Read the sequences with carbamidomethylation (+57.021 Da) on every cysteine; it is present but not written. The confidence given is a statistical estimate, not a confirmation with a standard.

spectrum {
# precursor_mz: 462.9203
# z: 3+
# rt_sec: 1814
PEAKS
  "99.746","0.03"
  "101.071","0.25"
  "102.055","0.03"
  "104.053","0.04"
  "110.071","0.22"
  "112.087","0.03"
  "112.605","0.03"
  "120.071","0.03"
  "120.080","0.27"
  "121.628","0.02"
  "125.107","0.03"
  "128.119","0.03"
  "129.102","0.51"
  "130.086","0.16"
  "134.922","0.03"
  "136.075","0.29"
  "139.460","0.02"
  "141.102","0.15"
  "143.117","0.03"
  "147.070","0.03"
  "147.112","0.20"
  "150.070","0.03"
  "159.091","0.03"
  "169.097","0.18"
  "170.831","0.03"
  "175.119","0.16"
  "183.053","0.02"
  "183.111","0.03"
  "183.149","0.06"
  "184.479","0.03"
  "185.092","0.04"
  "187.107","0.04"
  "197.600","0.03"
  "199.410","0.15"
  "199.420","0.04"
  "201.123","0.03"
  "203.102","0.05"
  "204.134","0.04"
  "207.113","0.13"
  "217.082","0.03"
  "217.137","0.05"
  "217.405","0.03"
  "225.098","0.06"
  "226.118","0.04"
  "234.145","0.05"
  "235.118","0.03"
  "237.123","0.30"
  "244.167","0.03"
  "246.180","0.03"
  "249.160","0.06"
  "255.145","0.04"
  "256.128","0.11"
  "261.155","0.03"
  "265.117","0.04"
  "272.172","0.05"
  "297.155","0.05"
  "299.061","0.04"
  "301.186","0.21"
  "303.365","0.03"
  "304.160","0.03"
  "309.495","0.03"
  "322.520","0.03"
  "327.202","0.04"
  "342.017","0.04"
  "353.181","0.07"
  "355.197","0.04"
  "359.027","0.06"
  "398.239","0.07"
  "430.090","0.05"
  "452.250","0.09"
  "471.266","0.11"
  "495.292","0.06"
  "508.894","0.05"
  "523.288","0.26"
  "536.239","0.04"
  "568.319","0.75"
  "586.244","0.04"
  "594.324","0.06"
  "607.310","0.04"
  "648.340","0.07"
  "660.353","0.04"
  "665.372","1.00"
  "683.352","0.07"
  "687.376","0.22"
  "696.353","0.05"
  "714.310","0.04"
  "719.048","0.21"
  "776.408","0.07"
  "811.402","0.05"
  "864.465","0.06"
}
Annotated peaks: {"y1": 175.119, "y2": 272.172, "y4": 471.266, "y5": 568.319, "y6": 665.372, "y8": 864.465, "b2": 169.097, "b4": 353.181, "b6": 523.288, "b7": 594.324, "y2-NH3": 255.145, "y6-NH3": 648.340, "y7-NH3": 776.408, "a2": 141.102, "a6": 495.292, "internal-PSA": 256.128, "internal-AQP": 297.155, "internal-PSAV": 355.197, "internal-PPSAV": 452.250, "Q immonium": 101.071, "R-NH3 immonium": 112.087}
Top candidate: APPSAVAQPPAQPR
P(correct): 0.99
Other contenders: n/a
PTMs: none
Theoretical neutral mass: 1385.7415 Da
Mass error: -1.8 ppm
Share of listed intensity explained: 42%
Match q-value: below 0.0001
Protein match: CHCH domain-containing protein (G4VB03)
Protein positions: 23-36
Measured neutral mass: 1385.739 Da
Residues the ladder does not order: A1-P2, P3-S4, A5-V6, A11-Q12

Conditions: Sample origin: Schistosoma mansoni. Sample details: material: esophageal fragment of adult worm; time: adult, 45 days after mouse infection. The protein sample was treated with trypsin for digestion. Measurements were performed with Q Exactive HF as the instrument.